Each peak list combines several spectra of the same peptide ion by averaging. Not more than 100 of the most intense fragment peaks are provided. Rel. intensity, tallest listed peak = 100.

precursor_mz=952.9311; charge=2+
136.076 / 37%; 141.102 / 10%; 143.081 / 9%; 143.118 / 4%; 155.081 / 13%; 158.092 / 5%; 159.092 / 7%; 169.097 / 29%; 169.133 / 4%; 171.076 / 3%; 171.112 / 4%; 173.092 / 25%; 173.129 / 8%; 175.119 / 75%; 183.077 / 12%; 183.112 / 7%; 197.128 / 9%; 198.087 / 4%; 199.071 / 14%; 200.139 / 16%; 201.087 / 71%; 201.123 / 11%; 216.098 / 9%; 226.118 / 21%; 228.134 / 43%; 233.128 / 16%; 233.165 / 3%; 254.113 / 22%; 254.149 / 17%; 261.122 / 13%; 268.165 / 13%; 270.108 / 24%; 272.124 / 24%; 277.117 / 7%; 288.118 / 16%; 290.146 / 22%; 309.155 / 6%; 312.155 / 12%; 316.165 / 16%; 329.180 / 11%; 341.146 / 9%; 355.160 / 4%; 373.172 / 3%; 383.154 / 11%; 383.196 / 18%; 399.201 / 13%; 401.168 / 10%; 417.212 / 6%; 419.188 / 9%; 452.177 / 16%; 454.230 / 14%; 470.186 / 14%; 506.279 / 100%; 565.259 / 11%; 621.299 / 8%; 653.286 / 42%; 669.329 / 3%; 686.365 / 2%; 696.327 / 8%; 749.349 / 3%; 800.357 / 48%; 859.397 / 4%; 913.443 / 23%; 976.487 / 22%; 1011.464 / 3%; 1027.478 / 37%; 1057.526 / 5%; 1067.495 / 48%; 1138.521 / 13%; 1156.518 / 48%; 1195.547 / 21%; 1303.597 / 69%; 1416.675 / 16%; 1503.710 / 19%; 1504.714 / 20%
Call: EAAESLFEN(deam)LFFSEDR, 99%
Modifications: deamidation on N9
Elemental formula: C85H121N19O31
Theoretical neutral mass: 1903.8476 Da
Matched intensity: 33%
Bonds covered: 9 of 15
From protein: DNA-directed RNA polymerase subunit beta (rpoB, P0A8V2)
Residues: 379-394
Species: Escherichia coli
Residues whose order the peaks leave open: E1-A2, S5-N9, F12-S13
Fragment assignments: 175.119: y1 | 201.087: b2 | 800.357: y6 | 653.286: y5 | 173.092: a2 | 272.124: b3 | 270.108: int AES-18 | 913.443: y7 | 290.146: y2 | 254.113: b3-18 | 288.118: int AES | 470.186: b5-18 | 183.077: b2-18 | 383.154: b4-18 | 401.168: b4 | 419.188: y3 | 158.092: y1-17 | 373.172: a4

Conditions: Sampled organism(s): Escherichia coli. Acquired with HCD fragmentation.